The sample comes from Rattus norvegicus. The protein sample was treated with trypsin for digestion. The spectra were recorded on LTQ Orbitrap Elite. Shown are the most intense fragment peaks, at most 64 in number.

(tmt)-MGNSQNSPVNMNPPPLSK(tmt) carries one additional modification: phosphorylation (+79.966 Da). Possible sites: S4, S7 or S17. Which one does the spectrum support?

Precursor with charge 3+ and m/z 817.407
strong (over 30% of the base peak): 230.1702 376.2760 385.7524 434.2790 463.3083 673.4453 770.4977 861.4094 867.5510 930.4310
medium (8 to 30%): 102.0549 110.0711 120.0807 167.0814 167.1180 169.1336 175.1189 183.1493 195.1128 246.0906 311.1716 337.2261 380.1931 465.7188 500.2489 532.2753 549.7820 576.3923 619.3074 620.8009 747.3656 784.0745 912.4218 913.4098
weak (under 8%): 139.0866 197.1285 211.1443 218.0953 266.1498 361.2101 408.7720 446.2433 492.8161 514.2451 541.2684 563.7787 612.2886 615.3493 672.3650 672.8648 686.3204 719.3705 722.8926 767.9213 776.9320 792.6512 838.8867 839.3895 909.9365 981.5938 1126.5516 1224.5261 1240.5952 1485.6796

The modification sits at S7, so the peptide is (tmt)-MGNSQNS(ph)PVNMNPPPLSK(tmt). Agreement with b(4) at 619.3074, b(5) at 747.3656 and b(6) at 861.4094 is found for S7 but not for S4. With the modification on S7 there is a fit to y(5)^2 at 385.7524, y(5) at 770.4977 and y(6) at 867.5510; with it on S17 there is not.

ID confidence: 0.99
Peak labels: int PP-CO = 167.1180; int PV-CO = 169.1336; int PL-CO = 183.1493; int PP = 195.1128; int PV = 197.1285; int PL = 211.1443; int NM-CO = 218.0953; intact tag = 230.1702; int NM = 246.0906; int PVN = 311.1716; y(4)^2 = 337.2261; b(1) = 361.2101; y(1) = 376.2760; y(5)^2 = 385.7524; y(6)^2 = 434.2790; y(2) = 463.3083; b(3) = 532.2753; y(3) = 576.3923; b(4) = 619.3074; y(4) = 673.4453; a(5) = 719.3705; b(5) = 747.3656; y(5) = 770.4977; b(6) = 861.4094; y(6) = 867.5510; b(7)-H3PO4 = 930.4310; y(7) = 981.5938; b(9)-H3PO4 = 1126.5516; b(9) = 1224.5261; b(10)-H3PO4 = 1240.5952; b(12)-H3PO4 = 1485.6796